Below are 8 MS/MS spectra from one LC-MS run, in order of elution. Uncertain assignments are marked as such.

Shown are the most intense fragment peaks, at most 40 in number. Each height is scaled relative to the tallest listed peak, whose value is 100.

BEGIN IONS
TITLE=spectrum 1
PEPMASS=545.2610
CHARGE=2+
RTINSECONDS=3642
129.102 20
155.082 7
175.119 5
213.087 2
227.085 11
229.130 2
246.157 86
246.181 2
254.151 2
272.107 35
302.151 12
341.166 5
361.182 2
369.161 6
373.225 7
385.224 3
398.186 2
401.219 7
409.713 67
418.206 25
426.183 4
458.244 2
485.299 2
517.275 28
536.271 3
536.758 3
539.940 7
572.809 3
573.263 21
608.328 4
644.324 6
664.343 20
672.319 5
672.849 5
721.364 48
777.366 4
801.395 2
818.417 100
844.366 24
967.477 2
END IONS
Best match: C(pyrocam)KPGFVGDAR (confidence 0.75)
Annotated peaks: int(PG) (155.082), y1 (175.119), y2-17 (229.130), y2 (246.157), b2 (272.107), int(PGF) (302.151), a3 (341.166), y3 (361.182), b3 (369.161), a4 (398.186), int(PGFV) (401.219), y8^2 (409.713), y4 (418.206), b4 (426.183), int(PGFVG) (458.244), y5 (517.275), a6 (644.324), y6 (664.343), b6 (672.319), y7 (721.364), y8-17 (801.395), y8 (818.417), b8 (844.366)

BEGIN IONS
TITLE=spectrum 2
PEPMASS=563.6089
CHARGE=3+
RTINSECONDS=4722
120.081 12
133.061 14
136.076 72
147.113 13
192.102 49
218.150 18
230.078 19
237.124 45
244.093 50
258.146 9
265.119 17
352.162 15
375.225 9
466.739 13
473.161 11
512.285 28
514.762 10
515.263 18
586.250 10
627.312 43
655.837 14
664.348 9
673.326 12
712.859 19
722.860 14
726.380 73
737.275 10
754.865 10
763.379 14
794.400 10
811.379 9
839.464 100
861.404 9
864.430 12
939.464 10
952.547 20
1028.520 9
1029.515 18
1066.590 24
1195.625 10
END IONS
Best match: YTNN(deam)ENILVDHVEK (confidence 0.85); YTN(deam)NENILVDHVEK (confidence 0.10)
These differ only in where the modification sits.
PTMs: deamidation on N4
Annotated peaks for the leading candidate: imm. Y (136.076), y1 (147.113), int(NN(deam)) (230.078), a2 (237.124), int(EN) (244.093), y2-18 (258.146), b2 (265.119), int(VDH) (352.162), y3 (375.225), int(NN(deam)EN) (473.161), y4 (512.285), y5 (627.312), y11^2 (655.837), y12^2 (712.859), y6 (726.380), b6 (737.275), y13-17^2 (754.865), y13^2 (763.379), y7 (839.464), y8 (952.547), y9 (1066.590), y10 (1195.625)

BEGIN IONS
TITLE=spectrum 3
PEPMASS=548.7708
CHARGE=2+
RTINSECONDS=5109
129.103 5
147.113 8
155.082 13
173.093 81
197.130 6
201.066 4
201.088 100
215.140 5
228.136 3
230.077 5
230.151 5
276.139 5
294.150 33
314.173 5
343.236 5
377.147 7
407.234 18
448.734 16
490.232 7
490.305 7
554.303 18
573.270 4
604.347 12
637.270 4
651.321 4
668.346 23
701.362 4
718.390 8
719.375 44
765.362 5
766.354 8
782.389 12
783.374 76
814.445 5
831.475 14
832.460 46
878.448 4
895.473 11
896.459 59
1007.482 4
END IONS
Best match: AELN(deam)NFLM(ox)K (confidence 0.99)
PTMs: deamidation on N4 and oxidation on M8
Annotated peaks: y1-18 (129.103), y1 (147.113), a2 (173.093), b2 (201.088), int(N(deam)N) (230.077), y2-64 (230.151), y2-18 (276.139), y2 (294.150), b3 (314.173), y3-64 (343.236), int(N(deam)NF) (377.147), y3 (407.234), y7^2 (448.734), int(LN(deam)NF) (490.232), y4-64 (490.305), y4 (554.303), y5-64 (604.347), y5-17 (651.321), y5 (668.346), y6-64 (719.375), y6-17 (766.354), y6 (783.374), y7-64 (832.460), y7 (896.459), y8-18 (1007.482)

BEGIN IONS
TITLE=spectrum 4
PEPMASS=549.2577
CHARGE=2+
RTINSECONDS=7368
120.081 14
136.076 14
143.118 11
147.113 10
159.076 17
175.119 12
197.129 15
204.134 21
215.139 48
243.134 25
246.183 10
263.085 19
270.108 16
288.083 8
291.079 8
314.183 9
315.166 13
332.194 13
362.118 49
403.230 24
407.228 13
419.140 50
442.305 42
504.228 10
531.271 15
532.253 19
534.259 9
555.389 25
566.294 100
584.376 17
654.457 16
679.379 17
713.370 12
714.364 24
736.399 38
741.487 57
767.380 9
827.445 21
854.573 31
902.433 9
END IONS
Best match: C(pyrocam)FAGIYAQGK (confidence 0.75)
Annotated peaks: imm. F (120.081), imm. Y (136.076), y1 (147.113), y2 (204.134), a2 (263.085), b2 (291.079), y3-18 (314.183), y3-17 (315.166), y3 (332.194), b3 (362.118), y4 (403.230), b4 (419.140), y5 (566.294), y6 (679.379), y7 (736.399)

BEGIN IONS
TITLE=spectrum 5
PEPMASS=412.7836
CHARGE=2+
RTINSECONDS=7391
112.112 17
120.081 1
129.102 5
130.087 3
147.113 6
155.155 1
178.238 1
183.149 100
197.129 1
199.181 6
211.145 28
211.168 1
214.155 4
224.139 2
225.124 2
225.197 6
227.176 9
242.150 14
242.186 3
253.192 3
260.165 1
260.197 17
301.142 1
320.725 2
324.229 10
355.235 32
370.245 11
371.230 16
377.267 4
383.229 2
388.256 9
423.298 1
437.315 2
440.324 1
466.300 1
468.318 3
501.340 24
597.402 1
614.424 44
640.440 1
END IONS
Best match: (+26)-ALLLQLK (confidence 0.75)
Annotated peaks: y1-18 (129.102), y1-17 (130.087), y1 (147.113), a2 (183.149), int(LL-28) (199.181), b2 (211.145), int(LQ-28) (214.155), int(LL) (227.176), int(LQ) (242.150), y2-18 (242.186), y2 (260.197), b3 (324.229), int(LLQ) (355.235), y3-18 (370.245), y3-17 (371.230), y3 (388.256), b4 (437.315), int(LLLQ) (468.318), y4 (501.340), y5-17 (597.402), y5 (614.424)

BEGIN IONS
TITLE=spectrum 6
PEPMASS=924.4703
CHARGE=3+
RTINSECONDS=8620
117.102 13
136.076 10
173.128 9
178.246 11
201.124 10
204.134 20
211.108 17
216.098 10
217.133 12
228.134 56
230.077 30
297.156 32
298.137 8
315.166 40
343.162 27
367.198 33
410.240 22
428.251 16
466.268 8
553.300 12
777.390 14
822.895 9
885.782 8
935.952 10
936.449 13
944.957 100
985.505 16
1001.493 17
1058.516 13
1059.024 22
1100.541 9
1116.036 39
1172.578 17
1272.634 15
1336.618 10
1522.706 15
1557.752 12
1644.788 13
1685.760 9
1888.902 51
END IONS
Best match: VQSLLN(deam)NIPFSSQEIDRFESVYGK (confidence 0.70); VQSLLNN(deam)IPFSSQEIDRFESVYGK (confidence 0.25)
These differ only in where the modification sits.
Annotated peaks for the leading candidate: imm. Y (136.076), int(SL-28) (173.128), int(SL) (201.124), y2 (204.134), b2-17 (211.108), int(QS) (216.098), b2 (228.134), int(N(deam)N) (230.077), b3-18 (297.156), b3-17 (298.137), b3 (315.166), int(LN(deam)N) (343.162), y3 (367.198), b4-18 (410.240), b4 (428.251), y4 (466.268), y5 (553.300), y14^2 (822.895), y16-18^2 (935.952), y16-17^2 (936.449), y16^2 (944.957), y8 (985.505), y17^2 (1001.493), y18^2 (1058.516), y18^2+i (1059.024), y9 (1100.541), y19^2 (1116.036), y20^2 (1172.578), y22^2 (1272.634), y13 (1557.752), y14 (1644.788), y16 (1888.902)

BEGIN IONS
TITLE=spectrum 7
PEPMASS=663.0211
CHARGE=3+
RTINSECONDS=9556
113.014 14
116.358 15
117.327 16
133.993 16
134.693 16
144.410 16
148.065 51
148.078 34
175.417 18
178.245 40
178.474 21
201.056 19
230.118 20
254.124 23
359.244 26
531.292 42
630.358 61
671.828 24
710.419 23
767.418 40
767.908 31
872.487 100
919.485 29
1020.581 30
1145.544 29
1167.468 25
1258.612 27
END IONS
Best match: GGEPLDIVVNELVVGDIAR with a sodium ion in place of a proton (+21.982 Da) (unlocalised) (confidence 0.40)
Annotated peaks: y3 (359.244), y5 (531.292), y6 (630.358), y14^2 (767.418), y16^2 (872.487), b11 (1145.544), b12 (1258.612)

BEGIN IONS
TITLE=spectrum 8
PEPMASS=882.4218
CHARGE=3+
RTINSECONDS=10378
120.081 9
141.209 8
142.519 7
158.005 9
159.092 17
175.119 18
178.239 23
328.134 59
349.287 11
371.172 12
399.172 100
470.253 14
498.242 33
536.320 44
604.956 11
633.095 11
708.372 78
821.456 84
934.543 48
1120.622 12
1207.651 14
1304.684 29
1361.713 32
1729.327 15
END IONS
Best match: C(pyrocam)ALAVFSM(ox)GSGGFGPSWILGDTFIR (confidence 0.70)
Annotated peaks: imm. F (120.081), imm. W (159.092), y1 (175.119), b3 (328.134), int(PSW) (371.172), b4 (399.172), b5 (498.242), y4 (536.320), y6 (708.372), y7 (821.456), y8 (934.543), y9 (1120.622), y10 (1207.651), y12 (1361.713)

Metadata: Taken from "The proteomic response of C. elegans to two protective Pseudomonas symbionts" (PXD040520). The sample derives from Caenorhabditis elegans. The sample: material: whole body; genotype: wild type; treatment: Escherichia coli OP50 (control); time: 12 h post L4 (young adult); medium: peptone-free medium plates. The digestion used trypsin. The peptide ions were fragmented by HCD; the mass spectrometer was Orbitrap Fusion Lumos.